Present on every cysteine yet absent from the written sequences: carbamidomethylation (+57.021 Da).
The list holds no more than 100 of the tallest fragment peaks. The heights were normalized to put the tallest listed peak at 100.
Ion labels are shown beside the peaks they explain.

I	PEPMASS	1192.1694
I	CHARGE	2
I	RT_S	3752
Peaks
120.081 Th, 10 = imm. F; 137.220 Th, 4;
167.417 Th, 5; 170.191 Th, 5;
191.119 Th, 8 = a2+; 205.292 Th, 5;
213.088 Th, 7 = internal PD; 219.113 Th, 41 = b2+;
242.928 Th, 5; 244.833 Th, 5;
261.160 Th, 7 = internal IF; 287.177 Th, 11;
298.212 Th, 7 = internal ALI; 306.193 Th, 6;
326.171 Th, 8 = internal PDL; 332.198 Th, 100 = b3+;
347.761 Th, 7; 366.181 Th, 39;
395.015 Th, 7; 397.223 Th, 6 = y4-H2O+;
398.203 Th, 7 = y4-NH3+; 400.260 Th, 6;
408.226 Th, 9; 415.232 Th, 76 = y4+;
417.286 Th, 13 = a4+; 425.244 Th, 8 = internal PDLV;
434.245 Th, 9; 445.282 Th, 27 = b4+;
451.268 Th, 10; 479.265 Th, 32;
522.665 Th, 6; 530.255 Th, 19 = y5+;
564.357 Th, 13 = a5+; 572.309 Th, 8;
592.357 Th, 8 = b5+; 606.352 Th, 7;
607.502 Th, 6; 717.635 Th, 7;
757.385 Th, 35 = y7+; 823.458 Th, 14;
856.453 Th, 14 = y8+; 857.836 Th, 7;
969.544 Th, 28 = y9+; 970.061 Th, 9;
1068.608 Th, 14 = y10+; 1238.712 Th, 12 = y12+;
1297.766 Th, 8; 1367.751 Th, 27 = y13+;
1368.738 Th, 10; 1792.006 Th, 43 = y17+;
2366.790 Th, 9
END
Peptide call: FALIFPDLVEGLVLVNIDPNGK
Confidence in the match: 0.99
Elemental formula: C113H179N25O31 | Precursor error: +1.8 ppm | Protein match: Protein NDRG4 (NDRG4, Q9ULP0) | Protein's organism: Homo sapiens | Precursor neutral mass: 2382.324 Da | Stretches of unproven order: F1-A2, P6-V9, G11-L12, N16-I17, P19-K22

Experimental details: Derived from Homo sapiens. The digesting enzyme was trypsin. Ions fragmented via HCD.